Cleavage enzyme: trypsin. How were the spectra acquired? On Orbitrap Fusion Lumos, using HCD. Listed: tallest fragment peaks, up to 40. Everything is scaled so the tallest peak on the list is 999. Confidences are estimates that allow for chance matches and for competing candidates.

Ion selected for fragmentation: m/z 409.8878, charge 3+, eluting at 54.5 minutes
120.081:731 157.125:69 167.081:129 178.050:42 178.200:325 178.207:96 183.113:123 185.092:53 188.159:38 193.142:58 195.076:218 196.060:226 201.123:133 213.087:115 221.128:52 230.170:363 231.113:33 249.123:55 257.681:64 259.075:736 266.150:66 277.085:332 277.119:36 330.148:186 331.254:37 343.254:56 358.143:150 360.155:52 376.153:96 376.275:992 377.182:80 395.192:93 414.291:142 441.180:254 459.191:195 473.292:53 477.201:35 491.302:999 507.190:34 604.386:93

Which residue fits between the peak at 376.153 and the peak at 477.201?
Difference 101.048, in line with threonine (T) (residue mass 101.048).

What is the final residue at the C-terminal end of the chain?
Lysine [K].

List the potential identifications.
EM(ox)VTFLDK(tmt) (0.99)

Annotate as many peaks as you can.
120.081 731 immonium F
157.125 69 unknown
167.081 129 unknown
178.050 42 unknown
178.200 325 unknown
178.207 96 unknown
183.113 123 internal-VT-H2O
185.092 53 unknown
188.159 38 unknown
193.142 58 unknown
195.076 218 unknown
196.060 226 unknown
201.123 133 internal-VT
213.087 115 b2-CH4SO
221.128 52 internal-TF-CO
230.170 363 whole tag
231.113 33 internal-TF-H2O
249.123 55 internal-TF
257.681 64 unknown
259.075 736 b2-H2O
266.150 66 unknown
277.085 332 b2
277.119 36 unknown
330.148 186 unknown
331.254 37 unknown
343.254 56 unknown
358.143 150 b3-H2O
360.155 52 unknown
376.153 96 b3
376.275 992 y1
377.182 80 unknown
395.192 93 unknown
414.291 142 unknown
441.180 254 unknown
459.191 195 b4-H2O
473.292 53 y2-H2O
477.201 35 b4
491.302 999 y2
507.190 34 unknown
604.386 93 y3